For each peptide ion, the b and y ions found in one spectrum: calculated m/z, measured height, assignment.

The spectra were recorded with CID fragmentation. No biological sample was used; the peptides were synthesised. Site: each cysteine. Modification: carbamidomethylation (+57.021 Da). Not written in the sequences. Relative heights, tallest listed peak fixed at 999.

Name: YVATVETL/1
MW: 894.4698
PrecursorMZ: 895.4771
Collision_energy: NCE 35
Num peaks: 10
263.14 55 b(2)
334.18 55 b(3)
362.19 74 y(3)
435.22 166 b(4)
461.26 55 y(4)
534.29 462 b(5)
562.31 240 y(5)
633.35 240 y(6)
663.33 962 b(6)
764.38 999 b(7)

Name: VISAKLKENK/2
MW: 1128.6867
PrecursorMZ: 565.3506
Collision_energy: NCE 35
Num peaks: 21
213.16 86 b(2)
261.16 171 y(2)
300.19 29 b(3)
371.23 29 b(4)
380.24 29 y(6)++
390.20 114 y(3)
415.76 57 y(7)++
435.28 29 b(8)++
459.27 999 y(8)++
492.30 228 b(9)++
499.32 143 b(5)
515.82 314 y(9)++
518.29 86 y(4)
612.41 200 b(6)
631.38 285 y(5)
740.50 114 b(7)
759.47 257 y(6)
830.51 114 y(7)
869.55 342 b(8)
917.54 714 y(8)
983.59 200 b(9)

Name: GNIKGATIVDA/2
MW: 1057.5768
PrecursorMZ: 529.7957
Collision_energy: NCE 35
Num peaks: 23
172.07 30 b(2)
205.08 360 y(2)
285.16 120 b(3)
304.15 180 y(3)
321.68 50 b(7)++
378.22 70 b(8)++
387.72 10 y(8)++
413.25 110 b(4)
417.23 110 y(4)
427.76 380 b(9)++
444.26 60 y(9)++
470.27 30 b(5)
485.27 859 b(10)++
501.28 230 y(10)++
518.28 140 y(5)
541.31 140 b(6)
642.36 110 b(7)
646.34 80 y(7)
755.44 599 b(8)
774.44 90 y(8)
854.51 999 b(9)
887.52 20 y(9)
969.54 20 b(10)

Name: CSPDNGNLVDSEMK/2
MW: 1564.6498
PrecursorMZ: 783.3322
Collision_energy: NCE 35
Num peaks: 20
248.07 40 b(2)
278.15 40 y(2)
460.15 20 b(4)
494.23 90 y(4)
496.74 20 y(9)++
574.19 30 b(5)
609.25 150 y(5)
611.27 40 y(11)++
659.80 999 y(12)++
703.32 40 y(13)++
708.32 90 y(6)
745.26 10 b(7)
821.41 40 y(7)
858.34 10 b(8)
935.45 20 y(8)
957.41 20 b(9)
992.47 50 y(9)
1072.44 30 b(10)
1106.51 40 y(10)
1318.59 70 y(12)

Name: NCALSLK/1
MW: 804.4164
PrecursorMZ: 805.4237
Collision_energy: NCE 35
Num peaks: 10
260.20 40 y(2)
275.08 470 b(2)
346.12 999 b(3)
347.23 599 y(3)
459.20 380 b(4)
460.31 440 y(4)
531.35 490 y(5)
546.23 460 b(5)
659.32 260 b(6)
691.38 250 y(6)

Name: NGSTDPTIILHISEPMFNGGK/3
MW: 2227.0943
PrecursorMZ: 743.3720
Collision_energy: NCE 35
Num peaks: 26
259.10 30 b(3)
375.20 30 y(4)
440.21 40 y(8)++
475.18 50 b(5)
522.27 10 y(5)
540.26 30 y(10)++
575.30 10 b(11)++
608.79 20 y(11)++
631.84 10 b(12)++
665.33 60 y(12)++
675.36 20 b(13)++
721.88 190 y(13)++
750.36 120 y(7)
778.42 30 y(14)++
786.36 20 b(8)
828.94 30 y(15)++
877.47 919 y(16)++
879.40 50 y(8)
934.98 410 y(17)++
966.43 80 y(9)
985.51 999 y(18)++
1012.53 10 b(10)
1029.02 330 y(19)++
1057.53 80 y(20)++
1079.52 30 y(10)
1216.58 10 y(11)

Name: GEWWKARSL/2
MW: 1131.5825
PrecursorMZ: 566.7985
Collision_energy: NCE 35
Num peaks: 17
187.07 60 b(2)
219.13 10 y(2)
344.17 20 b(5)++
373.15 280 b(3)
375.24 170 y(3)
380.73 50 y(6)++
446.27 569 y(4)
457.74 240 b(7)++
473.77 999 y(7)++
501.25 330 b(8)++
538.29 90 y(8)++
559.23 80 b(4)
574.37 539 y(5)
758.36 60 b(6)
760.45 450 y(6)
914.46 20 b(7)
946.53 60 y(7)

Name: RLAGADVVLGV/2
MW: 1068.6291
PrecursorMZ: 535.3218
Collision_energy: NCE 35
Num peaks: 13
175.11 50 y(2)
270.19 10 b(2)
288.19 110 y(3)
387.26 50 y(4)
391.73 190 b(8)++
448.27 440 b(9)++
469.29 20 b(5)
476.78 999 b(10)++
486.33 20 y(5)
683.38 70 b(7)
782.45 340 b(8)
895.54 180 b(9)
952.56 80 b(10)

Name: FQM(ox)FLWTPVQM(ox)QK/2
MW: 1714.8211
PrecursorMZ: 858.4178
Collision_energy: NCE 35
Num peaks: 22
276.13 50 b(2)
422.21 60 y(3)
423.17 60 b(3)
424.22 10 y(7)++
550.27 100 y(4)
570.24 60 b(4)
649.33 20 y(5)
683.32 340 b(5)
720.85 140 y(11)++
746.39 999 y(6)
784.88 60 y(12)++
847.43 819 y(7)
869.40 200 b(6)
970.45 370 b(7)
1033.51 739 y(8)
1146.60 160 y(9)
1166.57 80 b(9)
1293.67 120 y(10)
1294.63 90 b(10)
1440.70 60 y(11)
1441.66 60 b(11)
1569.72 30 b(12)

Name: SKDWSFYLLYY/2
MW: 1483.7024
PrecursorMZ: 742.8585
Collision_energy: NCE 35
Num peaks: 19
331.16 20 b(3)
345.14 370 y(2)
458.23 60 y(3)
517.24 130 b(4)
570.79 70 b(9)++
571.31 160 y(4)
604.27 90 b(5)
652.32 999 b(10)++
699.34 130 y(10)++
734.38 210 y(5)
751.34 90 b(6)
881.44 90 y(6)
914.40 230 b(7)
968.48 80 y(7)
1027.49 260 b(8)
1140.57 809 b(9)
1154.56 30 y(8)
1269.58 30 y(9)
1303.64 250 b(10)